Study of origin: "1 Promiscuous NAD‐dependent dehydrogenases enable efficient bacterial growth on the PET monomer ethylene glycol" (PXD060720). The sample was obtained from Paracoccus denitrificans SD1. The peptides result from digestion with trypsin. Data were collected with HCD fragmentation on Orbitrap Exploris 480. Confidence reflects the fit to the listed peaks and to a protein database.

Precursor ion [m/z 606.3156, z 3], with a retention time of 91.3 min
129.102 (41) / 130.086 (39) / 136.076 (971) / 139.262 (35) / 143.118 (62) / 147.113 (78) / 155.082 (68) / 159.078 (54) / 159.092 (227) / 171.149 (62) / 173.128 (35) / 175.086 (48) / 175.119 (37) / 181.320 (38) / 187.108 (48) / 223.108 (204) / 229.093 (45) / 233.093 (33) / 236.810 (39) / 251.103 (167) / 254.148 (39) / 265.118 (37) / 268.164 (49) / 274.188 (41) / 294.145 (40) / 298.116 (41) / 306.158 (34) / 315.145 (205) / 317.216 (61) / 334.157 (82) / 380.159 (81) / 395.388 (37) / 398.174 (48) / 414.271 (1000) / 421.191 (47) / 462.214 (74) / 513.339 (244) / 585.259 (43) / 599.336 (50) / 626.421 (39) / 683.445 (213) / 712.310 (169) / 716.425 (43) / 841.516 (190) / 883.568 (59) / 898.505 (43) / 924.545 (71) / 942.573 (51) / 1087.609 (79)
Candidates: {"YSFWQYTGTGIVPGIK": "confident, 99%"}
Elemental formula: C88H125N19O23
Explained intensity: 84%
Bond coverage: 11 of 15
From protein: Glycoside hydrolase, family 25 (Pden_2185, A1B433)
Residues: 221-236
Observed mass: 1815.925 Da
Residues whose order the peaks leave open: Y1-S2, W4-Q5, G8-T9, G14-I15
Ion assignments: 147.113 is y1 +K; 317.216 is y3 +GI; 414.271 is y4 +P; 513.339 is y5 +V; 626.421 is y6 +I; 683.445 is y7 +G; 841.516 is y9 +GT; 942.573 is y10 +T; 251.103 is b2 +YS; 398.174 is b3 +F; 712.310 is b5 +WQ; 129.102 is y1-H2O; 130.086 is y1-NH3; 924.545 is y10-H2O; 1087.609 is y11-H2O; 233.093 is b2-H2O; 380.159 is b3-H2O; 223.108 is a2; 155.082 is internal PG; 159.078 is internal TG; 254.148 is internal VPG; 265.118 is internal YT; 268.164 is internal PGI; 306.158 is internal FW-CO; 315.145 is internal WQ; 334.157 is internal FW; 462.214 is internal FWQ; 136.076 is Y immonium; 159.092 is W immonium